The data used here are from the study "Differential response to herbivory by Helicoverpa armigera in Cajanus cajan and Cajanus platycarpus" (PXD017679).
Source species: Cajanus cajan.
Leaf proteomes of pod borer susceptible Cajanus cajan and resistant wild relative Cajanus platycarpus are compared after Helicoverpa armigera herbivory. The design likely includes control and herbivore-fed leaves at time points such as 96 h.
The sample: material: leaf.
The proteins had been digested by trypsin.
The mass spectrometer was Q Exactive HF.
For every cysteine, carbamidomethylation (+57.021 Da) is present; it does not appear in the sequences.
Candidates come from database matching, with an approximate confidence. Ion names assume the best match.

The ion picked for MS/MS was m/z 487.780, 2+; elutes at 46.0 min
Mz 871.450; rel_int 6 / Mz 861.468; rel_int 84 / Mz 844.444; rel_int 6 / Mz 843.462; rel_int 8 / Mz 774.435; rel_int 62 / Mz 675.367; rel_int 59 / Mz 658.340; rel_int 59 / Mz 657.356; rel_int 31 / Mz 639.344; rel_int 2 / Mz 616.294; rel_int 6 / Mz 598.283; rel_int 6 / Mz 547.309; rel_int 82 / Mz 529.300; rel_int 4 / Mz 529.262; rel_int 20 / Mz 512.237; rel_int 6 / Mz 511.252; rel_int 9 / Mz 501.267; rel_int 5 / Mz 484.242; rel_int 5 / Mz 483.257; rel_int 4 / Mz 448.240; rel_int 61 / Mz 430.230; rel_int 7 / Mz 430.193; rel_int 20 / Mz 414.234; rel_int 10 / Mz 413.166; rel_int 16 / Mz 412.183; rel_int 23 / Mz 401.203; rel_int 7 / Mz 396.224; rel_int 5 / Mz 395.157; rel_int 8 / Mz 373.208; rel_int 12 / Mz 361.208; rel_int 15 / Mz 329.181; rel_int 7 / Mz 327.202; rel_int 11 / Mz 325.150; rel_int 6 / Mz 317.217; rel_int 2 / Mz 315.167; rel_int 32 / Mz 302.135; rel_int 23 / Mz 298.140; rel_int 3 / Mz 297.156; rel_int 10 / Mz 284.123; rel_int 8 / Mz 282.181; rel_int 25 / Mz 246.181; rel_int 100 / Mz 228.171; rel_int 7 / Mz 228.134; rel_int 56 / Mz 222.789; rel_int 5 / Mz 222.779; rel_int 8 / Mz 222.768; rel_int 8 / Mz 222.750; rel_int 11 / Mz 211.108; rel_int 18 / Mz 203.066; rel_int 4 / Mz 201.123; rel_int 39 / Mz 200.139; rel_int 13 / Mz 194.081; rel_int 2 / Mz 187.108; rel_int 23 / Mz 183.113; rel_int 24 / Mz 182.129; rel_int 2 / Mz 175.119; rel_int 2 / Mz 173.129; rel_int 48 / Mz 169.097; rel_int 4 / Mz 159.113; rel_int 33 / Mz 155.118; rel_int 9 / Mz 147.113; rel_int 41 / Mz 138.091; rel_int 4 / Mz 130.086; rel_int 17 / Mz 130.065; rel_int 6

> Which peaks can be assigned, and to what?
m/z 246.181: y(2)+
m/z 861.468: y(8)+
m/z 547.309: y(5)+
m/z 774.435: y(7)+
m/z 448.240: y(4)+
m/z 675.367: y(6)+
m/z 658.340: y(6)-NH3+
m/z 228.134: internal-VQ
m/z 173.129: a(2)+
m/z 147.113: y(1)+
m/z 201.123: b(2)+
m/z 159.113: internal-SV-CO
m/z 315.167: internal-SVQ
m/z 657.356: y(6)-H2O+
m/z 282.181: b(3)-H2O+
m/z 183.113: b(2)-H2O+
m/z 302.135: internal-VSD
m/z 187.108: internal-SV
m/z 430.193: internal-QVSD
m/z 130.086: y(1)-NH3+
m/z 361.208: y(3)+
m/z 200.139: internal-VQ-CO
m/z 327.202: internal-VQV
m/z 414.234: internal-SVQV
m/z 297.156: internal-SVQ-H2O
m/z 284.123: internal-VSD-H2O
m/z 843.462: y(8)-H2O+
m/z 329.181: y(6)-H2O++
m/z 228.171: y(2)-H2O+
m/z 401.203: internal-VSDV
m/z 430.230: y(4)-H2O+
m/z 844.444: y(8)-NH3+
m/z 529.300: y(5)-H2O+
m/z 203.066: internal-SD
m/z 169.097: internal-SV-H2O

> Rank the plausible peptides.
* LSVQVSDVK - near certain, 99%

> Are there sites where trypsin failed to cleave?
No, none.

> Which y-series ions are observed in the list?
y1, y2, y3, y4, y5, y6, y7 and y8.

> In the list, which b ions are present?
b2.

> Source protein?
Malate dehydrogenase (KK1_023424, A0A151T1Y5), residues 172 to 180.